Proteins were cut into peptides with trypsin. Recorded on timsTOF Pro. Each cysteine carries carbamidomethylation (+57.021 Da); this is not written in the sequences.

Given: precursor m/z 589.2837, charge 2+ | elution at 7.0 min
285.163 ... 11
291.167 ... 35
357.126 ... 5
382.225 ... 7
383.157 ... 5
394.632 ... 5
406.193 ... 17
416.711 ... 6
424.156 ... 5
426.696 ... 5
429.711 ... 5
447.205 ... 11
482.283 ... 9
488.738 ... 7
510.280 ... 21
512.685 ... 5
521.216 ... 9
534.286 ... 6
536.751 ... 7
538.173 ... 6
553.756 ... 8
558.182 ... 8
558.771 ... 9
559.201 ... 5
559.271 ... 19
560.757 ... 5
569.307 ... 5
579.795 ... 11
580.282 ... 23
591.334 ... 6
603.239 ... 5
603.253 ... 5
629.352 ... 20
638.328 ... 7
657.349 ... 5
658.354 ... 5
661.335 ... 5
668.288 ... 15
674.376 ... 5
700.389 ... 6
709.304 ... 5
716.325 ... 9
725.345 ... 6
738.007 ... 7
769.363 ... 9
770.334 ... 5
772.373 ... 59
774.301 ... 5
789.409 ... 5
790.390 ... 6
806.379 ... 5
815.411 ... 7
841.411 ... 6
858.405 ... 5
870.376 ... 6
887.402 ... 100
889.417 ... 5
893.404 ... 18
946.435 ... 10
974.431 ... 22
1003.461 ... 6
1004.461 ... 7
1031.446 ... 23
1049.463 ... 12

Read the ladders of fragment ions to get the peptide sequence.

Precursor m/z = 589.2837, charge = 2+, neutral mass = 1176.553 Da.

The y ladder begins at 19.018 (water plus a proton) and is read from the C-terminus:
y? 291.167: +272.149 = an open gap
y? 406.193: +115.026 = D
y? 521.216: +115.023 = D
y? 668.288: +147.072 = F
y? 893.404: +225.116 = a gap consistent with P + Q
Step from the last y ion to MH+: 284.16 = a gap consistent with Q + R

b ions, from the N-terminus, starting at a proton (1.007):
b? 285.163: +284.156 = a gap consistent with Q + R
b? 382.225: +97.062 = P
b? 510.280: +128.055 = Q
b? 657.349: +147.069 = F
b? 772.373: +115.024 = D
b? 887.402: +115.029 = D
b? 974.431: +87.029 = S
b? 1031.446: +57.015 = G
Delta (MH+ - H2O - last b): 128.10 = K

Sequence with mass gaps: [284.156 Da]PQFDDSGK.

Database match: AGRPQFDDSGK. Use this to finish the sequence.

AGR accounts for the 284.156 gap (calc. 284.160).
Whole peptide: calculated 1176.552 Da, measured 1176.553.

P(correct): 99%
Labelled peaks: 291.167 y3 | 406.193 y4 | 521.216 y5 | 668.288 y6 | 893.404 y8 | 447.205 y8++ | 553.756 y10++ | 285.163 b3 | 382.225 b4 | 510.280 b5 | 657.349 b6 | 772.373 b7 | 887.402 b8 | 974.431 b9 | 1031.446 b10 | 870.376 b8-NH3 | 482.283 a5 | 629.352 a6 | 946.435 a9 | 1003.461 a10 | 580.282 prec-H2O++ | 603.239 internal PQFDD | 1004.461 a10 isotope